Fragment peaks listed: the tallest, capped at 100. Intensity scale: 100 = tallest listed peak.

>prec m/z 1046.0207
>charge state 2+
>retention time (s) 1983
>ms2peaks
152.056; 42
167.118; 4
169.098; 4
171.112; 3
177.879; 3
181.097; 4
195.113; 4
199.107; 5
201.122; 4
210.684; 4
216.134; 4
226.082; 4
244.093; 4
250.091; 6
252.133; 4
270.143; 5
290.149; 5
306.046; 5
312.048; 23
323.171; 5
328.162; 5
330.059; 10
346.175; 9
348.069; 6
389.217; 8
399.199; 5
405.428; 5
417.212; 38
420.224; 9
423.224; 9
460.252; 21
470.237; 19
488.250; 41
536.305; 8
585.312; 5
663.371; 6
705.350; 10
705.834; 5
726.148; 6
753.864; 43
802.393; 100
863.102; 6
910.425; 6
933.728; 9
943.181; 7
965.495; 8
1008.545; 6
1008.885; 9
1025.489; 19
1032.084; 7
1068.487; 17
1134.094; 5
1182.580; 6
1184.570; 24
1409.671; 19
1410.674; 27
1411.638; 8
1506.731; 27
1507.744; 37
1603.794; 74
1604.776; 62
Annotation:
- int(PP-CO), 167.118
- b2, 169.098
- int(PT-CO), 171.112
- int(PT-H2O), 181.097
- int(PP), 195.113
- int(PT), 199.107
- b3-H2O, 252.133
- b3, 270.143
- int(PPGA), 323.171
- int(PTF), 346.175
- a4, 389.217
- b4-H2O, 399.199
- b4, 417.212
- int(PPPGA), 420.224
- y3, 423.224
- a5, 460.252
- b5-H2O, 470.237
- b5, 488.250
- y4, 536.305
- b6, 585.312
- y13^2+, 705.350
- y14^2+, 753.864
- y15^2+, 802.393
- y10, 1184.570
- y13, 1409.671
- y13 isotope, 1410.674
- y14, 1506.731
- y14 isotope, 1507.744
- y15, 1603.794
Rank 1: APTFAPPPGAPMSFADIFEK [fairly high]
Calculated mass: 2090.0183 Da
Precursor error: +4.1 ppm
Explained intensity: 64%
Bond coverage: 9 of 19
Source protein: DegP/HtrA-family serine protease (CCNA_02846, A0A0H3CA51)
Protein's organism: Caulobacter vibrioides
Peptide ends: one end was not made by the enzyme

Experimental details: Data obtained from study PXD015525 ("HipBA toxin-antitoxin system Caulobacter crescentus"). Taxon: Caulobacter vibrioides NA1000. Cells lysed by pressure disruption, TCA/acetone protein precipitation, Lys-C/trypsin digestion, SCX fractionation, Fe-IMAC phosphopeptide enrichment; nano-LC C18 reversed phase, Q Exactive data-dependent MS/MS, positive mode. Sample conditions: strain: NA1000; material: cells; genotype: wild type; time: exponential phase; medium: PYE; extract: SCX fraction, IMAC phosphopeptide enrichment. Enzyme: trypsin. Spectra from Q Exactive, fragmentation method HCD.